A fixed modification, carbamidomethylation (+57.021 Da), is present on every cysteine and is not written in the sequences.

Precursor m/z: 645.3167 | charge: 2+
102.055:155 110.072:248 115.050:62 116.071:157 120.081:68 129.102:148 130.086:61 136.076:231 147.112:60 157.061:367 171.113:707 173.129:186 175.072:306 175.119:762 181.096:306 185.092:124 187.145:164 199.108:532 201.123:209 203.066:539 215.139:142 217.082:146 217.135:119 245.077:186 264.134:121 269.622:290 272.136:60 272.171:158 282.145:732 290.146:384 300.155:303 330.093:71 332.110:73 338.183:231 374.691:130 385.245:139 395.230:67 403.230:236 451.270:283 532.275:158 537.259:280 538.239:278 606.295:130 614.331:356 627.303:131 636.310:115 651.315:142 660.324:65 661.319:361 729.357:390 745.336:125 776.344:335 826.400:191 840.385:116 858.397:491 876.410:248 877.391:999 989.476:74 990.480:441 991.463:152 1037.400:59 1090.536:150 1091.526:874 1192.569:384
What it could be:
- PTTLTDEEIN(+0.98)R 0.99
Modified residues: deamidation on N10 | Elemental formula: C53H88N14O23 | Monoisotopic mass: 1288.6147 Da | Explained intensity: 54% | Backbone bonds with an ion: 10 of 10 | Protein's organism: Homo sapiens | Precursor neutral mass: 1288.619 Da | Residues whose order the peaks leave open: none
What each peak is: [(175.119, "y1"), (290.146, "y2"), (403.230, "y3"), (532.275, "y4"), (661.319, "y5"), (776.344, "y6"), (877.391, "y7"), (990.480, "y8"), (1091.526, "y9"), (1192.569, "y10"), (199.108, "b2"), (300.155, "b3"), (272.136, "y2-H2O"), (537.259, "y9-H2O^2+"), (181.096, "b2-H2O"), (282.145, "b3-H2O"), (395.230, "b4-H2O"), (171.113, "a2"), (636.310, "precursor-H2O^2+"), (187.145, "TL-CO internal"), (215.139, "TL internal"), (217.082, "TD internal"), (245.077, "DE internal"), (102.055, "imm. E")]

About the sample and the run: Taxonomy: Homo sapiens. Sample conditions: method: Q Exactive, LC-MS/MS. Fragmented using HCD.